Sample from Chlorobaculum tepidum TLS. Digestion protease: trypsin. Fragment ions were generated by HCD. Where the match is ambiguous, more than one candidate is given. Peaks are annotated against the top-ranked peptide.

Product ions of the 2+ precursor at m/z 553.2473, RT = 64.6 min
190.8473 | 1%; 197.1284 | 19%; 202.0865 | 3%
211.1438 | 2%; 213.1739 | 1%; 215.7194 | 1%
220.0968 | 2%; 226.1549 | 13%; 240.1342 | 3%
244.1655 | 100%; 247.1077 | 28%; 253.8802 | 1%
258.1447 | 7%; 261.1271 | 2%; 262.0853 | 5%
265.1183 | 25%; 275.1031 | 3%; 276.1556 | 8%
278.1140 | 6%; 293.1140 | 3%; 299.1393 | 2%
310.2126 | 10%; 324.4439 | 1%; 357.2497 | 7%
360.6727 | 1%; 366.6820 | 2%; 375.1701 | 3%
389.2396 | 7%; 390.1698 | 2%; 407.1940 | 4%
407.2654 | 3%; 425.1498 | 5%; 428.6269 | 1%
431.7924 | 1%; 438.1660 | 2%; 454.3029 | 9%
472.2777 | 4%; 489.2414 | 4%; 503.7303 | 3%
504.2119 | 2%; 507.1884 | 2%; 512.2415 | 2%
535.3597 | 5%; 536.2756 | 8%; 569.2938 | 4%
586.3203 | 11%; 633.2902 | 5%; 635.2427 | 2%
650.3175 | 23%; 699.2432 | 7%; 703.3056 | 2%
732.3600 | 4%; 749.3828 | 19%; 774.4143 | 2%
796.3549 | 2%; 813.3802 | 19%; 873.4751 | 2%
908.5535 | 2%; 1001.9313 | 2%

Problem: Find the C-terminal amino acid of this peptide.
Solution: Residue: lysine (K).

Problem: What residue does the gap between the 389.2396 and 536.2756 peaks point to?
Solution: The spacing comes out at 147.0360. That corresponds to methionine (M) with oxidation, residue mass 147.0354.

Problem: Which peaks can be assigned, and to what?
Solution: 258.1447 = y2-H2O; 265.1183 = a2; 275.1031 = b2-H2O; 276.1556 = y2; 293.1140 = b2; 375.1701 = int(NM[Oxidation]L); 389.2396 = y3; 390.1698 = int(M[Oxidation]LE); 407.1940 = y6++; 425.1498 = int(YNM[Oxidation]); 438.1660 = b3-H2O; 472.2777 = y4-CH4SO; 504.2119 = int(NM[Oxidation]LE); 536.2756 = y4; 586.3203 = y5-CH4SO; 633.2902 = y5-NH3; 650.3175 = y5; 699.2432 = b5-H2O; 749.3828 = y6-CH4SO; 796.3549 = y6-NH3; 813.3802 = y6

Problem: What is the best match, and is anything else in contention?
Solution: EYYNM[Oxidation]LEK
ID confidence: 99%
Next best: none

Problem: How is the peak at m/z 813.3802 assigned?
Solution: Identity of m/z 813.3802: y6 - the last 6 residues (YNMLEK), charge 1+.

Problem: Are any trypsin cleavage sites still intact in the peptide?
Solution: The peptide contains none.